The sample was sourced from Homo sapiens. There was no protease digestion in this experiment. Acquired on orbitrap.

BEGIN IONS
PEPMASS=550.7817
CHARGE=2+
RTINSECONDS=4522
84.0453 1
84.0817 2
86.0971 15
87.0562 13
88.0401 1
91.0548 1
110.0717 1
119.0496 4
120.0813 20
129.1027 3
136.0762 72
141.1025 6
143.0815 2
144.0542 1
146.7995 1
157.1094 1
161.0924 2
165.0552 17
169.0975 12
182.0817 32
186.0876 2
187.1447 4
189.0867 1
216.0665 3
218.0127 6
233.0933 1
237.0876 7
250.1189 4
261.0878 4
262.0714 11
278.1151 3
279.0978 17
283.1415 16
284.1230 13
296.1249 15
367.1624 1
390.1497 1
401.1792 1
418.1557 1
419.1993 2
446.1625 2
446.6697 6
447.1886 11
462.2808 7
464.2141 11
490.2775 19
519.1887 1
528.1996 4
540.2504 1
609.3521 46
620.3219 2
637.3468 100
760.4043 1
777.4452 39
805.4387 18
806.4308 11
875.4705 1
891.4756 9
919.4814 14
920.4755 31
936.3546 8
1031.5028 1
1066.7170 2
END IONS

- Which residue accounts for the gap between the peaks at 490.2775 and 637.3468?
  The spacing of 147.0693 matches phenylalanine (F), whose residue mass is 147.0684.

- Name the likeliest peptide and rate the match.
  RYGLFPANY
P(correct): 0.99
Lower-ranked matches: n/a

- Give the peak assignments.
  86.0971: Imm-L/I
87.0562: Imm-N
120.0813: Imm-F
136.0762: Imm-Y
141.1025: int. PA-CO
169.0975: int. PA
182.0817: y1
186.0876: int. AN
278.1151: y2-H2O
279.0978: y2-NH3
283.1415: int. PAN
296.1249: y2
367.1624: y3
447.1886: y4-NH3
462.2808: a4
464.2141: y4
490.2775: b4
609.3521: a5
620.3219: b5-NH3
637.3468: b5
777.4452: a7
805.4387: b7
919.4814: b8

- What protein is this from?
  Src substrate cortactin (CTTN, Q14247), residues 537 to 545.

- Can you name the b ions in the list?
  b4, b5, b7 and b8.